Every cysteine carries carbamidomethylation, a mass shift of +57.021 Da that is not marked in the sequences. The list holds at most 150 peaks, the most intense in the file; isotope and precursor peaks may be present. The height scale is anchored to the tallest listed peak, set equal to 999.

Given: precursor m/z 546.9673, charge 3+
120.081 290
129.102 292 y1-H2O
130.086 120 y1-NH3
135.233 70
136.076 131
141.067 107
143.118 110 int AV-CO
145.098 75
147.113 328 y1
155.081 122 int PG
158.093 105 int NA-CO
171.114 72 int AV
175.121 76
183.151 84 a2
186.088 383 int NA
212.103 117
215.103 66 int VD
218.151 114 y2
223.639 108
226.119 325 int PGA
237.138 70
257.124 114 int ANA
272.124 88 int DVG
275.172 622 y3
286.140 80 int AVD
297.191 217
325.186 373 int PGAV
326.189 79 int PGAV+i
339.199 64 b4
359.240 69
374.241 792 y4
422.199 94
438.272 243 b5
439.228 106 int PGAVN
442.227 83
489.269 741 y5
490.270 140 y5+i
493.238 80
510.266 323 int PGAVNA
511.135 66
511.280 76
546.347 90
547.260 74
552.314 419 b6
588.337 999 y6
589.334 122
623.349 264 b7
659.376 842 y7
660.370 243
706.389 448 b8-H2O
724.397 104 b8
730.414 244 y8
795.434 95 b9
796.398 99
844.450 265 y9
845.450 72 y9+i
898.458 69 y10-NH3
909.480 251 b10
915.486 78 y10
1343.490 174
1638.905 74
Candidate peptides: {"IPGAVNATANAAVDVGAK": "98%"}
Mods: none | Molecular formula: C70H119N21O24 | Precursor mass error: +3.9 ppm | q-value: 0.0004 | Protein match: Uncharacterized protein (SMACR_06292, A0A8S8ZWH9) | Precursor neutral mass: 1637.880 Da | Residues whose order the peaks leave open: I1-A4

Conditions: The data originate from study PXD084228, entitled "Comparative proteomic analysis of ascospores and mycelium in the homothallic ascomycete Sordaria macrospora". Species sampled: Sordaria macrospora. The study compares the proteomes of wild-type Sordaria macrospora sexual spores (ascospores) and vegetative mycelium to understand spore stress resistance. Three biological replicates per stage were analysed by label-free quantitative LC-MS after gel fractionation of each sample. The sample: genotype: wild type; medium: SWG medium. Proteolysis was carried out with trypsin. Setup: Q Exactive HF, HCD.